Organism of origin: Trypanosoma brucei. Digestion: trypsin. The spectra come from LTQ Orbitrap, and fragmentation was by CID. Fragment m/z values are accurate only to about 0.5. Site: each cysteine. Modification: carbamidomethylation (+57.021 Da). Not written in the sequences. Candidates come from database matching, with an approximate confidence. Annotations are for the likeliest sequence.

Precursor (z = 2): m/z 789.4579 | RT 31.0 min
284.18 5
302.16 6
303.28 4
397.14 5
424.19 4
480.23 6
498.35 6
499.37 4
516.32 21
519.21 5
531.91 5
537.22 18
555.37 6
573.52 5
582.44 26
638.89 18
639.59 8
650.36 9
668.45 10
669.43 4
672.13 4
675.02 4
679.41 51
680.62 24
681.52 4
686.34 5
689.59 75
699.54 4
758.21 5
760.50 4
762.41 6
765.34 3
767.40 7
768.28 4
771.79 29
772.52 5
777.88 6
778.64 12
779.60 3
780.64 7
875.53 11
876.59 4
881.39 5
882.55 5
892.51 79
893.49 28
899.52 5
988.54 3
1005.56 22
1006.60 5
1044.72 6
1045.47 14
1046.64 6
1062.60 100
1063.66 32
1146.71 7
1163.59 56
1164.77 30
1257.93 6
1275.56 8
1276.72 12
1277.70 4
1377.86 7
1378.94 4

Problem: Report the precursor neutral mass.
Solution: Neutral mass = 2 × (m/z − 1.00728) = 1576.901 Da.

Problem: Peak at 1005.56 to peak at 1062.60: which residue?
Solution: Peak-to-peak difference 57.04; matches glycine (G), residue mass 57.02.

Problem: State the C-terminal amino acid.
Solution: Arginine (R).

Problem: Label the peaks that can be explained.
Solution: 284.18 -> b3-H2O, 302.16 -> b3, 516.32 -> b5 or y4, 555.37 -> b6-H2O, 582.44 -> y10^2, 638.89 -> y11^2, 668.45 -> b7-H2O, 669.43 -> b7-H2O+i, 679.41 -> y5, 686.34 -> b7, 689.59 -> y12^2, 760.50 -> y6-H2O, 772.52 -> a8, 778.64 -> y6, 779.60 -> y6+i, 780.64 -> prec-H2O^2, 875.53 -> y7-NH3, 876.59 -> y7-NH3+i, 892.51 -> y7, 893.49 -> y7+i, 899.52 -> b9, 988.54 -> y8-NH3, 1005.56 -> y8, 1006.60 -> y8+i, 1045.47 -> b10-NH3, 1046.64 -> b10-NH3+i, 1062.60 -> y9, 1063.66 -> y9+i, 1146.71 -> y10-NH3, 1163.59 -> y10, 1164.77 -> y10+i, 1275.56 -> b12, 1276.72 -> y11, 1277.70 -> y11+i, 1377.86 -> y12, 1378.94 -> y12+i

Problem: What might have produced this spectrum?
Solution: SITLTGINVYNVKR [0.99]

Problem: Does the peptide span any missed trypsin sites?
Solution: Yes, 1: after K13.

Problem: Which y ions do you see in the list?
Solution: y5, y6, y7, y8, y9, y10, y11 and y12.